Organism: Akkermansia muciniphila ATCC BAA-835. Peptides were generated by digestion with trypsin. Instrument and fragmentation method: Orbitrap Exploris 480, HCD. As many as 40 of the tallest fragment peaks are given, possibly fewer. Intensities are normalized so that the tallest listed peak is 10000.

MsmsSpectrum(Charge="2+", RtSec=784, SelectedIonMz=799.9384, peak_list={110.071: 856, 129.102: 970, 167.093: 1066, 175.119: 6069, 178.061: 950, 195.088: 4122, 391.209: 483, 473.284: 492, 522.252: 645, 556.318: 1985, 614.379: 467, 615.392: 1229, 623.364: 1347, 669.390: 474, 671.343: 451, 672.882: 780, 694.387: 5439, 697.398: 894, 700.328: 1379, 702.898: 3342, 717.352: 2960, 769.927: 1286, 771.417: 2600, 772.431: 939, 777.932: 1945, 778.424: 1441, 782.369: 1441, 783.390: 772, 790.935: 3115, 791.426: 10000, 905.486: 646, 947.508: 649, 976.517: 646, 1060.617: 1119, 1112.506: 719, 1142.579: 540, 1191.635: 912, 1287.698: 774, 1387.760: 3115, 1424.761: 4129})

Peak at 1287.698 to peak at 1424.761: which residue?
Here the gap is 137.063, a match for histidine (H) with its residue mass of 137.059.

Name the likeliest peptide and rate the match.
- GHPVMLNRAPTLHR (99%)

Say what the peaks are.
110.071 = H immonium, 167.093 = a(2), 175.119 = y(1), 195.088 = b(2), 391.209 = b(4), 522.252 = b(5), 623.364 = y(5), 702.898 = y(12)^2+, 790.935 = parent-H2O^2+, 791.426 = parent-NH3^2+, 905.486 = b(8), 947.508 = y(8)-NH3, 976.517 = b(9), 1191.635 = y(10)-NH3, 1287.698 = b(12), 1387.760 = y(12)-NH3, 1424.761 = b(13)